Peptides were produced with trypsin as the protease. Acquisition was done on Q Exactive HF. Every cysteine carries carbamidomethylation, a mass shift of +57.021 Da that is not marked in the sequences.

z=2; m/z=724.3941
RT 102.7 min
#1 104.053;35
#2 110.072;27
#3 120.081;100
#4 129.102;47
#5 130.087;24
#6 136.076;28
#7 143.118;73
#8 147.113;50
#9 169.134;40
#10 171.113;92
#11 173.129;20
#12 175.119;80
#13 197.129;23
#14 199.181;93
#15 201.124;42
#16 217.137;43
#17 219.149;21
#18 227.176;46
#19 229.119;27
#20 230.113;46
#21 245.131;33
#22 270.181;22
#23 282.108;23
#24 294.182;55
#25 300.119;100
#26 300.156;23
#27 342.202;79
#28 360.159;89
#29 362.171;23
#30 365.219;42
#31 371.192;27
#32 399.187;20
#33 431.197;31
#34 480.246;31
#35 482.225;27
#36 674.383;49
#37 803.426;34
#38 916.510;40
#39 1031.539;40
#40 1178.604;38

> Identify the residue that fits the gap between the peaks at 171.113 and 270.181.
It works out to 99.068, which fits valine (V) (residue mass 99.068).

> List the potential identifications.
* AVVFDLEGTLLDR (99%)

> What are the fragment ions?
175.119 y1; 674.383 y6; 803.426 y7; 916.510 y8; 1031.539 y9; 1178.604 y10; 171.113 b2; 270.181 b3; 143.118 a2; 300.156 internal LEG; 342.202 internal LLD; 362.171 internal VFD; 120.081 imm. F

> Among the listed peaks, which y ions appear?
y1, y6, y7, y8, y9 and y10.